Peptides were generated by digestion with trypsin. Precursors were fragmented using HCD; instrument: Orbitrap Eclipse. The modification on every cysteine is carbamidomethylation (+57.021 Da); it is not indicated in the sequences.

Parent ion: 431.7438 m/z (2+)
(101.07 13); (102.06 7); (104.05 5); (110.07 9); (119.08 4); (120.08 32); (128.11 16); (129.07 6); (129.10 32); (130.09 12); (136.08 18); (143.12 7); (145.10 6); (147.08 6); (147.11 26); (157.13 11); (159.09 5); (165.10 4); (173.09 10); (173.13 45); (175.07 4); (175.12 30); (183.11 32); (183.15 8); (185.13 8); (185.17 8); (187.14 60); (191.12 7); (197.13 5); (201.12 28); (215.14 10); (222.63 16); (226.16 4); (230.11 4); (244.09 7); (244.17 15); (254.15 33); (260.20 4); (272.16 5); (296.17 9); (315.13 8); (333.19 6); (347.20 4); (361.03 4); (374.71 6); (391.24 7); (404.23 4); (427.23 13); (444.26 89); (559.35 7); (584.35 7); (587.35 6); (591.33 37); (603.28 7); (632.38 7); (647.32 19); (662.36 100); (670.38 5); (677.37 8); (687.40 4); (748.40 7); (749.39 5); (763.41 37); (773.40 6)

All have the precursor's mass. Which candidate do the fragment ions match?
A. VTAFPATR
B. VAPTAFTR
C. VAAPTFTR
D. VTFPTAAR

A

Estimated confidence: 99%
Fragment matches: 120.08 is Imm-F; 145.10 is int(TA-28); 173.09 is int(TA); 173.13 is a2; 175.12 is y1; 183.11 is b2-18; 201.12 is b2; 222.63 is y4^2; 244.17 is a3; 254.15 is b3-18; 272.16 is b3; 296.17 is y5^2; 347.20 is y3; 427.23 is y4-17; 444.26 is y4; 591.33 is y5; 662.36 is y6; 763.41 is y7